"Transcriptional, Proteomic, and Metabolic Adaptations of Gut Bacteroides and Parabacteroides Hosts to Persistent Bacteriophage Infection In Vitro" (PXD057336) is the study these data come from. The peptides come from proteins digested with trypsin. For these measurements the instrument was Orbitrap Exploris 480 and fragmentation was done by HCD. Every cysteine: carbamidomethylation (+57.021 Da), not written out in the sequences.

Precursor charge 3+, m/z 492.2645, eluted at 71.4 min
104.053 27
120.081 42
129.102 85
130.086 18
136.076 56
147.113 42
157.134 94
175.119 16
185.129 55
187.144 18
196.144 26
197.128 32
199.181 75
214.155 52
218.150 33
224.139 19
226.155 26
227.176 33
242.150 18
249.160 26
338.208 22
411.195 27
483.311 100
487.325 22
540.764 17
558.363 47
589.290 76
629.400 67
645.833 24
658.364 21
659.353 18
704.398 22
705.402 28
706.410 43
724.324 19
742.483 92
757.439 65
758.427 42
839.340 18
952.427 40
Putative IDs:
* ALLPKIDDEFDAK | 99%
Mods: none
Chemical formula: C67H107N15O22
Calculated monoisotopic mass: 1473.7715 Da
Backbone bonds with an ion: 7 of 12
Protein's organism: Bacteroides intestinalis
Neutral mass: 1473.772 Da
Order not fixed by the main ion series: A1-L2, D7-D11
Interpreted peaks: 157.13 = a_2, 129.10 = y_1-H2O, 589.29 = y_10^2, 185.13 = b_2, 120.08 = imm. F, 147.11 = y_1, 952.43 = y_8, 218.15 = y_2, 645.83 = y_11^2, 839.34 = y_7, 130.09 = y_1-NH3, 540.76 = y_9^2
Further peaks fit a co-eluting peptide: QILAALNIK (2+, m/z 492.32): 242.15 = b_2, 487.33 = y_4, 558.36 = y_5, 629.40 = y_6, 742.48 = y_7